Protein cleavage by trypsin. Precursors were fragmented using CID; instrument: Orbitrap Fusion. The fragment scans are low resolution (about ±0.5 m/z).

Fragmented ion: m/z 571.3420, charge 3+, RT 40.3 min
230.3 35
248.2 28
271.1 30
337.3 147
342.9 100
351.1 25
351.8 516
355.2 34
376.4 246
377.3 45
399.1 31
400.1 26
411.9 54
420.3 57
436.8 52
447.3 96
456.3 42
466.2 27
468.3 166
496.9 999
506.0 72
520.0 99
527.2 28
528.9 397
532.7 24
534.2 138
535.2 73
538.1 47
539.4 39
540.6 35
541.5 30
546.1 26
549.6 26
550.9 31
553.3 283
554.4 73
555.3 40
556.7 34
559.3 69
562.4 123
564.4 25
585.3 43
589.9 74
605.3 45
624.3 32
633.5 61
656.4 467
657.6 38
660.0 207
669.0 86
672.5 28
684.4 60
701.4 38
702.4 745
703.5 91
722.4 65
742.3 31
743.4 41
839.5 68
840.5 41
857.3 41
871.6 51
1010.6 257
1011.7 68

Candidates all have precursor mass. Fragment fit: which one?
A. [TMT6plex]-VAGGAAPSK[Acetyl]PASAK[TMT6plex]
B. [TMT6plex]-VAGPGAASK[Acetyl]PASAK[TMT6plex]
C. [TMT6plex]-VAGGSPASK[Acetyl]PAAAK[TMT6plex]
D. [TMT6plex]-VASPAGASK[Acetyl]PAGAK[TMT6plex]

A, namely [TMT6plex]-VAGGAAPSK[Acetyl]PASAK[TMT6plex].

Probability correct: 99%
Assignments: 376.4 -> y1, 447.3 -> y2, 534.2 -> y3, 605.3 -> y4, 702.4 -> y5, 351.8 -> y5^2, 528.9 -> y8^2, 564.4 -> y9^2, 585.3 -> b5, 656.4 -> b6, 1010.6 -> b9, 506.0 -> b9^2, 589.9 -> b11^2, 633.5 -> b12^2, 669.0 -> b13^2, 684.4 -> y5-H2O, 520.0 -> y8-H2O^2, 496.9 -> b9-H2O^2, 660.0 -> b13-H2O^2, 657.6 -> b6+i, 703.5 -> y5+i, 1011.7 -> b9+i